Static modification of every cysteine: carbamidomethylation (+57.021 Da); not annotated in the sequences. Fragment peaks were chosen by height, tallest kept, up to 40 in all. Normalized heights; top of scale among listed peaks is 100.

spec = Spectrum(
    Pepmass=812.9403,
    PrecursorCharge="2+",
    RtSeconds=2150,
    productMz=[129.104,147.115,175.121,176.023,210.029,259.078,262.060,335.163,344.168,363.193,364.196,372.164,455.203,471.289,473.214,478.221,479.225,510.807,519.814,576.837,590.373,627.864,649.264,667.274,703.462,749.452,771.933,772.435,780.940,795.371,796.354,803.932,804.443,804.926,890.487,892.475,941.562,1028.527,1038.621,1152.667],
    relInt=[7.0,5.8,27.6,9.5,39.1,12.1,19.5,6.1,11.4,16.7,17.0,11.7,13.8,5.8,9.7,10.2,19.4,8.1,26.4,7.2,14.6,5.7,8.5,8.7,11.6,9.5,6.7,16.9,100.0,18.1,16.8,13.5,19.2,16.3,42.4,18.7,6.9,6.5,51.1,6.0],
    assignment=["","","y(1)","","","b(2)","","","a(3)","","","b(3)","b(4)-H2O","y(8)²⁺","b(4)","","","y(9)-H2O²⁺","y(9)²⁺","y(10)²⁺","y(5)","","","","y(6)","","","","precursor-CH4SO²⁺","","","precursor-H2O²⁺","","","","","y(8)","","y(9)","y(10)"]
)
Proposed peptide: [Gln->pyro-Glu]-QM[Oxidation]ITNPHTISSIKR
Certainty: 0.99
Molecular formula: C69H117N21O22S
Calculated mass: 1623.8403 Da
Share of listed intensity explained: 50%
Bond coverage: 8 of 13
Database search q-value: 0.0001
Protein match: Chaperone protein DnaK (dnaK, A0A1D2KP24)
Location: 56-69
Neutral mass: 1623.866 Da

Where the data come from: Sample details: material: bacterial cells; medium: meat simulation medium; time: exponential growth phase. Enzyme: trypsin. Tandem mass spectra were obtained on Q Exactive HF-X by means of HCD fragmentation.